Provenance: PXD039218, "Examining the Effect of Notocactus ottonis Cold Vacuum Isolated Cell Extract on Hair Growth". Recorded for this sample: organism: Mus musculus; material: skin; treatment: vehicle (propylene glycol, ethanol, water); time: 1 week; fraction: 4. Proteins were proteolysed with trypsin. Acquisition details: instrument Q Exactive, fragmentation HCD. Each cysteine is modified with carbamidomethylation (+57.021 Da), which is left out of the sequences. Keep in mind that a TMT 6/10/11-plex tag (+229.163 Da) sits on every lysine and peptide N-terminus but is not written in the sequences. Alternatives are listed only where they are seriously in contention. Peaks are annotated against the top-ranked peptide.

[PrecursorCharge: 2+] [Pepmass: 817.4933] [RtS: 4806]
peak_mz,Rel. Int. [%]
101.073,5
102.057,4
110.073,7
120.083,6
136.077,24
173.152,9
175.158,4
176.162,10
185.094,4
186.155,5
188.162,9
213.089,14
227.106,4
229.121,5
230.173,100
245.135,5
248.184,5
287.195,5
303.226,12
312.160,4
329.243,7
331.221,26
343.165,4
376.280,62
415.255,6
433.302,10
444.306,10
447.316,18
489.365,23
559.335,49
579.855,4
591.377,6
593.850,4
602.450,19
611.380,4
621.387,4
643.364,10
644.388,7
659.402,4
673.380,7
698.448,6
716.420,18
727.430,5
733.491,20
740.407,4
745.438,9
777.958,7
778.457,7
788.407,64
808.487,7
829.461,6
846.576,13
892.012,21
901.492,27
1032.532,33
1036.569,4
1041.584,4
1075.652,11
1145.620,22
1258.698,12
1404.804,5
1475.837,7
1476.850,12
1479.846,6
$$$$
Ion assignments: 376.280 [y1] | 489.365 [y2] | 602.450 [y3] | 733.491 [y4] | 846.576 [y5] | 1075.652 [y7] | 331.221 [b1] | 444.306 [b2] | 559.335 [b3] | 673.380 [b4] | 788.407 [b5] | 901.492 [b6] | 1032.532 [b7] | 1145.620 [b8] | 1258.698 [b9] | 303.226 [a1] | 808.487 [parent-18^2] | 229.121 [internal LD] | 245.135 [internal IM] | 343.165 [internal LDN] | 230.173 [cleaved tag]
Proposed peptides:
* TLDNDIMLIK [almost certain]
Bond coverage: 9 of 9
Neutral mass: 1632.972 Da
Order taken from the database: none